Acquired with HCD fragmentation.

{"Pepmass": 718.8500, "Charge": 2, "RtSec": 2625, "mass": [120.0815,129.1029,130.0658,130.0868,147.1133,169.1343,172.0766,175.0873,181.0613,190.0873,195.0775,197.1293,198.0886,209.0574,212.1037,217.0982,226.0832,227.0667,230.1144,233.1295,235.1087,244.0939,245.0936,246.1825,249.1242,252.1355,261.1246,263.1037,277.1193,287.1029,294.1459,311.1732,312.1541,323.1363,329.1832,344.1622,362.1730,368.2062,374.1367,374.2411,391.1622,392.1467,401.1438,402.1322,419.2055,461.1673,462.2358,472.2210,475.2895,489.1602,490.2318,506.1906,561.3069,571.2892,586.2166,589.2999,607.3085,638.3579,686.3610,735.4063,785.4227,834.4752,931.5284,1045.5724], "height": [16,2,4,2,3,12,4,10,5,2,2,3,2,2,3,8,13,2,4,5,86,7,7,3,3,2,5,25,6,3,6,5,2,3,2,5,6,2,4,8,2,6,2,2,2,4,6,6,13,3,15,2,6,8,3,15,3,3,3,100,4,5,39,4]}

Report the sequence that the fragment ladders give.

In neutral form, the 2+ precursor at m/z 718.8500 has a mass of 1435.685 Da.

y series read C-terminus first; origin at water plus a proton (19.018):
y1 147.1133: +128.0955 = K
y2 246.1825: +99.0692 = V
y? 374.2411: +128.0586 = a gap that could be Q, or A + G
y? 475.2895: +101.0484 = T
y? 638.3579: +163.0684 = Y
y? 735.4063: +97.0484 = P
y? 834.4752: +99.0689 = V
y? 931.5284: +97.0532 = P
y? 1045.5724: +114.0440 = N
From the last y ion up to MH+: 391.12 = an unassigned stretch

The b-ion series, read from the N-terminus, with a start of 1.007 (one proton):
b2 263.1037: +262.0964 = a gap that could be D + F, or M + M
b3 392.1467: +129.0430 = E
b4 506.1906: +114.0439 = N

Result: [262.0964]ENPVPYT[128.0586]VK, incomplete where a mass is shown.

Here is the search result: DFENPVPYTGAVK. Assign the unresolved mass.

DF accounts for the 262.0964 gap (calc. 262.095).
GA accounts for the 128.0586 gap (calc. 128.059).
Calculated mass 1435.698 Da; observed 1435.685 Da.

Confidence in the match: 90%
Peaks accounted for:
  735.4063 y7
  235.1087 a2
  931.5284 y9
  263.1037 b2
  120.0815 imm. F
  589.2999 internal PYTGAV
  490.2318 internal PYTGA
  226.0832 internal EN-H2O
  475.2895 y5
  169.1343 internal PV-CO
  374.2411 y4
  244.0939 internal EN
  245.0936 b2-H2O
  362.1730 internal PYT
  392.1467 b3
  277.1193 internal FE
  233.1295 internal PY-CO
  834.4752 y8
  344.1622 internal PYT-H2O
  261.1246 internal PY
  311.1732 internal NPV
  374.1367 b3-H2O
  1045.5724 y10
  230.1144 internal TGA
  147.1133 y1
  249.1242 internal FE-CO
  197.1293 internal PV
  212.1037 internal NP
  586.2166 b5-NH3
  638.3579 y6
  489.1602 b4-NH3
  246.1825 y2
  506.1906 b4
  130.0868 y1-NH3
  329.1832 internal TGAV
  129.1029 y1-H2O
  391.1622 internal FEN
  368.2062 y7^2+